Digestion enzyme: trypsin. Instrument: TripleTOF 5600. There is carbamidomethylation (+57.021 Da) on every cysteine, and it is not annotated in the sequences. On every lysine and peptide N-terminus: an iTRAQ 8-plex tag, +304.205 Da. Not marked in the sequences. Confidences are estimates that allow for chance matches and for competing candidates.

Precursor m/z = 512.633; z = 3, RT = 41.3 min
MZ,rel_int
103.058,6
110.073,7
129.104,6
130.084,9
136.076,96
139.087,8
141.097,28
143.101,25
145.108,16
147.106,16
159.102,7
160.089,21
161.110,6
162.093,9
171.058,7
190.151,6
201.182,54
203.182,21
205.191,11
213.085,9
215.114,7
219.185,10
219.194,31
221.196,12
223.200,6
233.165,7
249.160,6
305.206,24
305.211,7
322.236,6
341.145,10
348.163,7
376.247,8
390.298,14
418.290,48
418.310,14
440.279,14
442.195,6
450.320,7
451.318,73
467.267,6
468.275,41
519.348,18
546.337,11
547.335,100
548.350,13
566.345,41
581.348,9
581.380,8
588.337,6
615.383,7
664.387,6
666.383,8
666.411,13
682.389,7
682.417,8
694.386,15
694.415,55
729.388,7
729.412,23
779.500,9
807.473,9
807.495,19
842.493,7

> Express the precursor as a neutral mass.
With 1.00728 as the proton mass, (m/z − 1.00728) × 3 = 1534.877 Da.

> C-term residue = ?
Lysine, K.

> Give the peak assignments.
y1+ +K 451.318, y2+ +D 566.345, y3+ +Y 729.412, y4+ +L 842.493, b1+ +L 418.290, b2+ +E 547.335, b3+ +F 694.415, b4+ +L 807.495, a1+ 390.298, a2+ 519.348, a3+ 666.411, a4+ 779.500, immonium Y 136.076, whole tag 305.211

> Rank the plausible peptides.
- LEFLYDK | 99%

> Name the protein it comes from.
Protein transport protein Sec31A (Sec31a, Q3UPL0), residues 1160 to 1166.